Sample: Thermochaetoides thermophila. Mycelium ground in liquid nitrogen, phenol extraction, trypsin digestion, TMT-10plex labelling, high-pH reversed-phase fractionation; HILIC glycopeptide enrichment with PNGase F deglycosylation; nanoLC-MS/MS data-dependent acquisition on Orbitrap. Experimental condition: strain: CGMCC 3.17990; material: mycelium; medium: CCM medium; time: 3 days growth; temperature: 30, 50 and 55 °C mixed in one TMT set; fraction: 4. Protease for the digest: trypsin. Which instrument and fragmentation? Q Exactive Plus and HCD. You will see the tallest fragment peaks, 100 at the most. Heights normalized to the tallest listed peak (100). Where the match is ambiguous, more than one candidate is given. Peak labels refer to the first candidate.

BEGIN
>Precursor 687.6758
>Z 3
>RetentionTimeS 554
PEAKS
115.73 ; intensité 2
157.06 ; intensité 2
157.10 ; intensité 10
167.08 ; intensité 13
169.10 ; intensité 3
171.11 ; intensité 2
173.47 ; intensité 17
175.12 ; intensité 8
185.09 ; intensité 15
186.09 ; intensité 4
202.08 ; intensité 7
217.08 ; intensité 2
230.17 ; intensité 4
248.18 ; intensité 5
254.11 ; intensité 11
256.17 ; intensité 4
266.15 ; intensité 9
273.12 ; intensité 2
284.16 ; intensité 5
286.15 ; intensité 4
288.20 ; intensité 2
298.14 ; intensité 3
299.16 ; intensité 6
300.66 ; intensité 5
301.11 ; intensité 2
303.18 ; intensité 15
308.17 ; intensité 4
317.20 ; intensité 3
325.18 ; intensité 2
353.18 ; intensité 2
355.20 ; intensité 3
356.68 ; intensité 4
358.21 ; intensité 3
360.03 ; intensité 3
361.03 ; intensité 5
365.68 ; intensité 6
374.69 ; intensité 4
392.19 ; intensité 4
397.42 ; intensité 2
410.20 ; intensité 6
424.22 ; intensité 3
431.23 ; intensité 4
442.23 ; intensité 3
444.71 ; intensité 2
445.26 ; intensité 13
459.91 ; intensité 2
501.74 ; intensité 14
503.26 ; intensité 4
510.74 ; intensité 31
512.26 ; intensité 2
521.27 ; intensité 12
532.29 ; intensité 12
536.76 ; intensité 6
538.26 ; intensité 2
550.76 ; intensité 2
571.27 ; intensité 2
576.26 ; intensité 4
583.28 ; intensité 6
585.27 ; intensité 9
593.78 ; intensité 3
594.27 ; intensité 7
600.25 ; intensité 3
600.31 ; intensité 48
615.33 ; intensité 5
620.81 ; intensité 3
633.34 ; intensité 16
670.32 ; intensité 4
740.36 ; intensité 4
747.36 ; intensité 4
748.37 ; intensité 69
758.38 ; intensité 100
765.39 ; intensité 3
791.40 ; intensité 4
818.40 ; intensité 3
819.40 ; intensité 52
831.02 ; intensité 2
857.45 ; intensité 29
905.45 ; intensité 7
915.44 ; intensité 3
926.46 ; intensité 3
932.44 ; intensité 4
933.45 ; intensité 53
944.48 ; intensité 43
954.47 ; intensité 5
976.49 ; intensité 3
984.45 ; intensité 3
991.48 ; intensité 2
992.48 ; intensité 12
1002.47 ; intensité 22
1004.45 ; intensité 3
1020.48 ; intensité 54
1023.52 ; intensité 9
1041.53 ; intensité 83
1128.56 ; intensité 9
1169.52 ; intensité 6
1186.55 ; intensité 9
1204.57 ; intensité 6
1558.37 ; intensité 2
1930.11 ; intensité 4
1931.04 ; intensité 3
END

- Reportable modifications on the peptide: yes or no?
  Yes. Modification entry: a TMT 6/10/11-plex tag on the N-terminus.

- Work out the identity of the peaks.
  758.38 is y7; 1041.53 is y10; 748.37 is b5; 1020.48 is b8; 933.45 is b7; 819.40 is b6; 600.31 is y5; 944.48 is y9; 857.45 is y8; 1002.47 is b8-H2O; 633.34 is b4; 303.18 is y2; 185.09 is internal SP; 167.08 is internal SP-H2O; 445.26 is b2; 521.27 is y10++; 992.48 is a8; 532.29 is b3; 157.10 is internal SP-CO; 266.15 is internal PSV-H2O; 1186.55 is b10-H2O; 1023.52 is y10-H2O; 1128.56 is y11; 175.12 is y1; 202.08 is internal NS; 905.45 is a7; 583.28 is y5-NH3; 1204.57 is b10; 300.66 is y5++; 615.33 is b4-H2O; 284.16 is internal PSV; 230.17 is intact tag; 740.36 is y7-H2O; 286.15 is y2-NH3; 670.32 is y6-NH3; 791.40 is a6; 186.09 is internal AN; 503.26 is y4; 355.20 is internal PSVA; 915.44 is b7-H2O; 926.46 is y9-H2O; 298.14 is internal PAE; 317.20 is b1; 169.10 is internal PA; 442.23 is internal PSVAS; 301.11 is internal DAN; 273.12 is internal ANS; 171.11 is internal VA; 217.08 is internal TD; 512.26 is y10-H2O++

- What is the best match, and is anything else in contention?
  * [TMT6plex]-SQSTDANSPSVASPAEQR: 90%

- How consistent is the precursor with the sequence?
  We calculate m/z 687.6731, so the error is +4.0 ppm.

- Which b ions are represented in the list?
  b1, b2, b3, b4, b5, b6, b7, b8 and b10.